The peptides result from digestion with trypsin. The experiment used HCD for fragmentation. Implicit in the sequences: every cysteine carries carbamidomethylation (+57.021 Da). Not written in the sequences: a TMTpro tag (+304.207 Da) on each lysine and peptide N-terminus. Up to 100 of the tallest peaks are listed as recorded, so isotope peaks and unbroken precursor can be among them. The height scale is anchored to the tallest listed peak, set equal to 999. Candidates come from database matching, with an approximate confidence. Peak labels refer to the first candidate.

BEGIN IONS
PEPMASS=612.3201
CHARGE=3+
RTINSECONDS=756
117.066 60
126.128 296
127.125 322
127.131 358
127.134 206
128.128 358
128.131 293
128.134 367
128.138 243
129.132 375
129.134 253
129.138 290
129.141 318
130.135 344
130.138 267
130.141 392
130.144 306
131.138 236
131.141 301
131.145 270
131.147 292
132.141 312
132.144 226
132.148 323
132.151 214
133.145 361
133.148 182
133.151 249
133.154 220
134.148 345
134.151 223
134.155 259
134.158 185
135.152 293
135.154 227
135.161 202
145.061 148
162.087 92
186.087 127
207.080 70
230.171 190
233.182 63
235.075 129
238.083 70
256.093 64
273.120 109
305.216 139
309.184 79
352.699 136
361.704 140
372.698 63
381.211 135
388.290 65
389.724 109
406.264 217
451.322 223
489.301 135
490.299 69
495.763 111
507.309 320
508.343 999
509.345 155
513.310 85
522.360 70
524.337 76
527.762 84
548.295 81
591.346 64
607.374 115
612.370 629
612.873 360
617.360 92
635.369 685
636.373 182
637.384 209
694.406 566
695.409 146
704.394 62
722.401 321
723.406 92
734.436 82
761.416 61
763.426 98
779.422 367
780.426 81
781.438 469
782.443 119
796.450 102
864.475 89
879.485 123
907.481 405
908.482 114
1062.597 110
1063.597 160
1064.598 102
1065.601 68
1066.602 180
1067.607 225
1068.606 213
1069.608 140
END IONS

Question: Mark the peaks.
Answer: 117.066 is int SG-CO, 126.128 is reporter ion, 127.125 is reporter ion, 127.131 is reporter ion, 127.134 is reporter ion, 128.128 is reporter ion, 128.131 is reporter ion, 128.134 is reporter ion, 128.138 is reporter ion, 129.132 is reporter ion, 129.134 is reporter ion, 129.138 is reporter ion, 129.141 is reporter ion, 130.135 is reporter ion, 130.138 is reporter ion, 130.141 is reporter ion, 130.144 is reporter ion, 131.138 is reporter ion, 131.141 is reporter ion, 131.145 is reporter ion, 131.147 is reporter ion, 132.141 is reporter ion, 132.144 is reporter ion, 132.148 is reporter ion, 132.151 is reporter ion, 133.145 is reporter ion, 133.148 is reporter ion, 133.151 is reporter ion, 133.154 is reporter ion, 134.148 is reporter ion, 134.151 is reporter ion, 134.155 is reporter ion, 134.158 is reporter ion, 135.152 is reporter ion, 135.154 is reporter ion, 135.161 is reporter ion, 145.061 is int SG, 186.087 is int GQ, 207.080 is int M[Oxidation]S-CO, 235.075 is int M[Oxidation]S, 273.120 is int QSG, 305.216 is intact tag, 406.264 is b1, 451.322 is y1, 489.301 is b2-H2O, 507.309 is b2, 508.343 is y2, 509.345 is y2 13C, 607.374 is a3, 617.360 is b3-H2O, 635.369 is b3, 636.373 is b3 13C, 637.384 is y3, 694.406 is y4, 695.409 is y4 13C, 704.394 is b4-H2O, 722.401 is b4, 723.406 is b4 13C, 761.416 is b5-H2O, 763.426 is y5-H2O, 779.422 is b5, 780.426 is b5 13C, 781.438 is y5, 782.443 is y5 13C, 864.475 is y6-CH4SO, 879.485 is a6, 907.481 is b6, 908.482 is b6 13C

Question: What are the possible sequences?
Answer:
#1 TTQSGQM[Oxidation]SGEGK (99%)

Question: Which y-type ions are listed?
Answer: y1, y2, y3, y4 and y5.

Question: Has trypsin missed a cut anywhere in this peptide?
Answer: No, none.

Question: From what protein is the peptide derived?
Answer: Cleavage and polyadenylation specificity factor subunit 6 (CPSF6, Q16630), residues 174 to 185.

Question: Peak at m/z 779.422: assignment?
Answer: The identity of the m/z 779.422 peak is b5: the first 5 residues (TTQSG), charge 1+.